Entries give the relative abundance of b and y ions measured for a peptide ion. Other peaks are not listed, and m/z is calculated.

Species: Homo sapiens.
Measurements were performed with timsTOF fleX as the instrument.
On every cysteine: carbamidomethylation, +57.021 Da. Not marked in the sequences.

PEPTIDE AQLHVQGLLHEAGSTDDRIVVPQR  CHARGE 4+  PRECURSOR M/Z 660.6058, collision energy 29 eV
491.793; 100 y8²⁺
549.314; 95 b5
613.836; 96 b11²⁺
643.347; 68 y11²⁺
671.857; 99 y12²⁺
707.376; 60 y13²⁺
771.897; 69 y14²⁺
840.427; 64 y15²⁺
847.478; 73 b8
960.562; 15 b9

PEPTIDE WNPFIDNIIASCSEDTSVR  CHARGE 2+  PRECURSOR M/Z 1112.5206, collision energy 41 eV
361.219; 33 y3
545.251; 100 b4
658.335; 87 b5
773.362; 80 b6
793.369; 77 y7
953.399; 25 y8
1000.489; 27 b8
1040.431; 55 y9
1111.468; 55 y10
1113.573; 100 b9
1184.610; 64 b10
1224.552; 12 y11
1337.637; 12 y12
1451.679; 16 y13

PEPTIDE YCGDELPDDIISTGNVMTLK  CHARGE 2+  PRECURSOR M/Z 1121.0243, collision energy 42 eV
361.245; 51 y3
492.285; 51 y4
496.150; 22 b4
625.192; 40 b5
738.276; 100 b6
762.418; 64 y7
835.329; 66 b7
863.466; 53 y8
950.356; 46 b8
950.498; 57 y9
1063.582; 48 y10
1065.383; 49 b9
1176.666; 20 y11
1178.467; 53 b10
1291.551; 29 b11
1291.693; 26 y12
1378.583; 34 b12
1503.772; 26 y14
1616.856; 10 y15

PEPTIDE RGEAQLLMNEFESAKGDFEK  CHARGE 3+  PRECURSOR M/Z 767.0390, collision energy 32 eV
423.224; 100 y3
538.251; 63 y4
542.268; 40 b5
571.785; 90 b10²⁺
595.272; 37 y5
655.352; 23 b6
700.820; 46 y12²⁺
709.840; 59 b12²⁺
723.367; 27 y6
768.436; 65 b7
794.404; 76 y7
881.433; 56 b16²⁺
881.436; 96 y8
899.477; 62 b8
938.947; 40 b17²⁺
1010.479; 33 y9
1012.481; 15 b18²⁺
1013.520; 41 b9
1077.002; 68 b19²⁺
1142.562; 33 b10
1157.547; 35 y10

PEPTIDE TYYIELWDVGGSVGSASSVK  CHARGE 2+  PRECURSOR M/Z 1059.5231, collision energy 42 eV
428.182; 17 b3
635.336; 100 y7
670.308; 37 b5
783.392; 42 b6
935.479; 95 y11
1149.575; 17 y13
1183.567; 31 b9

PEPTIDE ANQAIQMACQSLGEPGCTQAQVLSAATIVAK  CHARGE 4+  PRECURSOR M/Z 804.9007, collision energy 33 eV
437.274; 69 y9²⁺
498.267; 55 b5
550.837; 49 y11²⁺
602.387; 100 y6
626.326; 35 b6
673.424; 79 y7
757.366; 39 b7
760.456; 80 y8
828.403; 24 b8
857.961; 54 y17²⁺
873.540; 14 y9
922.483; 76 y18²⁺
950.993; 44 y19²⁺
972.609; 63 y10
988.434; 21 b9
1051.052; 58 y21²⁺
1100.667; 34 y11
1116.492; 35 b10
1171.704; 40 y12
1502.673; 43 b14

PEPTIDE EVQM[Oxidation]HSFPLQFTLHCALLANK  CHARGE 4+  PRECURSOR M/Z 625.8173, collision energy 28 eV
261.156; 60 y2
570.813; 52 y10²⁺
644.348; 35 y11²⁺
708.377; 100 y12²⁺
764.919; 49 y13²⁺
789.429; 41 y7
813.445; 57 y14²⁺
875.372; 53 b7
936.432; 38 b15²⁺
1039.572; 11 y9

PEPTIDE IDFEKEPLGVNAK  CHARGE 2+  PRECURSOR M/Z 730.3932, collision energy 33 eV
332.193; 88 y3
488.283; 97 y5
505.229; 57 b4
698.420; 88 y7
762.367; 100 b6
827.462; 14 y8
955.557; 78 y9
972.504; 38 b8
1029.525; 80 b9
1128.594; 32 b10
1313.674; 51 b12

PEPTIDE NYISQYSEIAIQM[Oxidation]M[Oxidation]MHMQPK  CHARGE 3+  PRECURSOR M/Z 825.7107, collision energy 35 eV
278.114; 30 b2
372.224; 28 y3
391.198; 61 b3
478.230; 10 b4
606.288; 18 b5
689.311; 24 y11²⁺
745.853; 49 y12²⁺
769.352; 10 b6
810.374; 28 y13²⁺
853.890; 53 y14²⁺
935.422; 39 y15²⁺
999.451; 30 y16²⁺
1042.967; 100 y17²⁺
1065.435; 10 y8
1099.509; 42 y18²⁺
1181.041; 25 y19²⁺
1193.493; 45 y9
1282.631; 5 b11
1306.578; 11 y10

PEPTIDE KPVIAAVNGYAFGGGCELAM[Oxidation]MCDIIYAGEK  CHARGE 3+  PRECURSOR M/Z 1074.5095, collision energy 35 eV
404.214; 100 y4
438.307; 14 b4
567.277; 38 y5
680.361; 45 y6
793.445; 92 y7
910.390; 14 y15²⁺
1011.992; 44 b20²⁺
1068.503; 55 y9
1199.543; 73 y10
1215.018; 48 y22²⁺
1288.705; 81 b13

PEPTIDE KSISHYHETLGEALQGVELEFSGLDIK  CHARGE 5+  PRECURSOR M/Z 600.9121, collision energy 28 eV
545.329; 71 y5
632.361; 50 y6
691.839; 31 b12²⁺
727.357; 100 b13²⁺
774.419; 60 y14²⁺
779.430; 14 y7
876.439; 97 b16²⁺
925.973; 47 b17²⁺
990.495; 93 b18²⁺
1150.599; 67 y10
1306.689; 60 y12

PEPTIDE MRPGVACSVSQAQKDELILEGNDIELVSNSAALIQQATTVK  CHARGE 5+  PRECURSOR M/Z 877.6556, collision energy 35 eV
442.223; 29 b4
448.277; 76 y4
519.314; 73 y5
523.250; 42 b10²⁺
622.797; 24 b12²⁺
647.372; 33 y6
716.394; 78 y14²⁺
750.874; 60 b14²⁺
765.928; 61 y15²⁺
772.359; 29 b7
775.431; 69 y7
808.388; 48 b15²⁺
872.909; 56 b16²⁺
886.991; 10 y17²⁺
888.515; 66 y8
929.451; 30 b17²⁺
943.533; 75 y18²⁺
985.993; 73 b18²⁺
1001.599; 100 y9
1058.068; 73 y20²⁺
1072.636; 53 y10
1086.579; 21 y21²⁺
1107.056; 67 b20²⁺
1143.673; 11 y11
1151.100; 52 y22²⁺
1173.550; 87 b11
1192.589; 61 b22²⁺
1207.642; 67 y23²⁺
1230.705; 11 y12
1244.587; 21 b12
1250.102; 70 b23²⁺
1372.646; 12 b13

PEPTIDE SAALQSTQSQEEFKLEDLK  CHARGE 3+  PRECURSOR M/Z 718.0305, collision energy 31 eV
343.198; 38 b4
471.256; 40 b5
504.266; 53 y4
558.288; 40 b6
575.803; 47 y9²⁺
683.348; 39 y11²⁺
745.445; 15 y6
747.378; 42 y12²⁺
797.902; 58 y13²⁺
841.418; 42 y14²⁺
892.514; 26 y7
905.447; 100 y15²⁺
946.947; 19 b17²⁺
961.989; 51 y16²⁺
997.508; 23 y17²⁺
1150.599; 42 y9